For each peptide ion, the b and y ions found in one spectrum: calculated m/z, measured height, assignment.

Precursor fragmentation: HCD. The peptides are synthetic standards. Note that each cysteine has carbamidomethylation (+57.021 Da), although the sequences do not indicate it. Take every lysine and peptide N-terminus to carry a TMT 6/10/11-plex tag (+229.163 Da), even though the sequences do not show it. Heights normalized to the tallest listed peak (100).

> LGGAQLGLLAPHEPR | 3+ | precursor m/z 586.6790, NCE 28
175.12 4 y1
269.64 9 y4(2+)
272.17 41 y2
318.17 54 y5(2+)
343.25 2 b1
353.69 20 y6(2+)
401.21 5 y3
410.23 14 y7(2+)
457.30 4 b3
466.77 5 y8(2+)
495.28 9 y9(2+)
528.33 11 b4
538.27 7 y4
551.82 4 y10(2+)
635.33 100 y5
656.39 38 b5
679.41 5 b12(2+)
706.36 41 y6
743.93 14 b13(2+)
769.48 7 b6
819.45 23 y7
826.50 41 b7
932.53 4 y8
939.58 25 b8
989.55 11 y9
1052.67 4 b9
1102.64 2 y10
1123.70 7 b10

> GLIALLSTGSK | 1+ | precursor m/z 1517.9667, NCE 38
287.19 16 b1
376.28 16 y1
400.28 45 b2
463.31 8 y2
513.36 52 b3
520.33 19 y3
584.40 100 b4
621.38 13 y4
697.48 77 b5
708.41 24 y5
810.57 32 b6
821.49 14 y6
897.60 13 b7
934.58 11 y7
998.64 3 b8
1005.61 11 y8
1118.70 4 y9
1142.70 3 b10
1231.78 2 y10

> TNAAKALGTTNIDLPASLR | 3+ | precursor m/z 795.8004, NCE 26
508.32 7 b6(2+)
543.32 7 y5
564.86 21 b7(2+)
643.90 7 b9(2+)
656.41 50 y6
694.42 7 b10(2+)
751.44 7 b11(2+)
771.44 7 y7
807.98 7 b12(2+)
865.50 100 b13(2+)
922.04 21 b14(2+)
1257.68 7 y12

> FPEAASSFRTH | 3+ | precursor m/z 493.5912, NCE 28
156.08 21 y1
257.12 2 y2
280.65 2 y4(2+)
324.17 10 y5(2+)
367.68 27 y6(2+)
377.24 32 b1
403.20 16 y7(2+)
413.23 6 y3
438.72 6 y8(2+)
474.29 1 b2
551.77 3 y10(2+)
560.29 26 y4
603.33 86 b3
611.82 8 b9(2+)
647.33 49 y5
662.35 13 b10(2+)
674.37 100 b4
734.36 89 y6
745.41 31 b5
805.40 29 y7
832.44 6 b6
876.43 11 y8
919.47 2 b7
1005.47 2 y9

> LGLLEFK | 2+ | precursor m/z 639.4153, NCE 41
343.25 65 b1
376.28 62 y1
400.28 92 b2
513.36 98 b3
523.34 100 y2
626.44 61 b4
652.39 64 y3
755.49 73 b5
765.47 44 y4
878.55 13 y5
902.55 16 b6
935.58 63 y6

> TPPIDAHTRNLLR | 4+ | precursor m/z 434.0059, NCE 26
175.12 2 y1
201.15 10 y3(2+)
303.85 3 y7(3+)
327.53 11 y8(3+)
331.22 29 b1
365.87 3 y9(3+)
386.74 6 y6(2+)
428.27 13 b2
455.27 10 y7(2+)
468.27 2 y12(3+)
490.79 24 y8(2+)
548.30 100 y9(2+)
604.85 21 y10(2+)
609.84 1 b9(2+)
638.41 2 b4
653.37 9 y11(2+)
753.43 4 b5

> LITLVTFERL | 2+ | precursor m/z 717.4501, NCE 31
132.10 2 y1
288.20 43 y2
343.25 100 b1
417.25 2 y3
456.34 54 b2
557.39 25 b3
564.31 4 y4
651.90 63 b9(2+)
665.36 14 y5
670.47 38 b4
764.43 18 y6
769.54 46 b5
870.59 26 b6
877.51 17 y7
978.56 49 y8
1017.65 4 b7
1091.65 51 y9
1146.70 15 b8

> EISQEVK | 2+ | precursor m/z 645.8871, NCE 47
359.21 100 b1
376.28 44 y1
472.30 24 b2
475.34 24 y2
559.33 17 b3
604.39 12 y3
687.39 18 b4
732.45 2 y4
816.43 22 b5
819.48 9 y5
915.50 4 b6
932.56 6 y6